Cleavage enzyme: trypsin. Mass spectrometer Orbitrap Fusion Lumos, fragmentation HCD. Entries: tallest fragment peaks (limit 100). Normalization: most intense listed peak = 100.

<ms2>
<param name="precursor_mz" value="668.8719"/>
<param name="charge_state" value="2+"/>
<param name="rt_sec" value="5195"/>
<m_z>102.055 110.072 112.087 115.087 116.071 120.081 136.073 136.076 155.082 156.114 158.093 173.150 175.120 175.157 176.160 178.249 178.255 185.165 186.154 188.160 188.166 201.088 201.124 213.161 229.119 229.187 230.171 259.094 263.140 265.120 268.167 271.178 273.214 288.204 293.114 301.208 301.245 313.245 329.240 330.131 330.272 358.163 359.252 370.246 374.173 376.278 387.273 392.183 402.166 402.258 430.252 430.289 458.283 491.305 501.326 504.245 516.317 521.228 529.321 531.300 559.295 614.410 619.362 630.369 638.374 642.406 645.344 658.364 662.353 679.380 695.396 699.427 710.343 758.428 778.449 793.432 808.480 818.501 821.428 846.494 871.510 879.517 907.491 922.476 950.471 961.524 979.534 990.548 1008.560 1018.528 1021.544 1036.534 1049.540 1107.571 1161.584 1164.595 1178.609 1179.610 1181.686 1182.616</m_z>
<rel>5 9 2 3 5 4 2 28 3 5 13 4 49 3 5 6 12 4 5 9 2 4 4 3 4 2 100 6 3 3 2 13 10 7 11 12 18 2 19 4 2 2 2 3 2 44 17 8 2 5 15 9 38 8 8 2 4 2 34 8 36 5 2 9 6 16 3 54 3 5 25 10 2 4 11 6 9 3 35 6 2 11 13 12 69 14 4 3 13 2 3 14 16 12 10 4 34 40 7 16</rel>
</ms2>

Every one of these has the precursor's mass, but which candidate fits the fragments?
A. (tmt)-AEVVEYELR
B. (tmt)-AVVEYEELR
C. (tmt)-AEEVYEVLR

C, (tmt)-AEEVYEVLR.

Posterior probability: 0.99
Assigned peaks: 102.055 Imm-E | 112.087 Imm-R-NH3 | 136.076 Imm-Y | 158.093 y1-NH3 | 175.120 y1 | 230.171 intact tag | 271.178 y2-NH3 | 273.214 a1 | 288.204 y2 | 301.208 b1 | 358.163 int EEV | 370.246 y3-NH3 | 374.173 int EVY-H2O | 387.273 y3 | 392.183 int EVY | 402.258 a2 | 430.252 b2 | 516.317 y4 | 521.228 int EEVY | 531.300 a3 | 559.295 b3 | 630.369 a4 | 658.364 b4 | 662.353 y5-NH3 | 679.380 y5 | 778.449 y6 | 793.432 a5 | 821.428 b5 | 907.491 y7 | 922.476 a6 | 950.471 b6 | 1018.528 y8-H2O | 1021.544 a7 | 1036.534 y8 | 1049.540 b7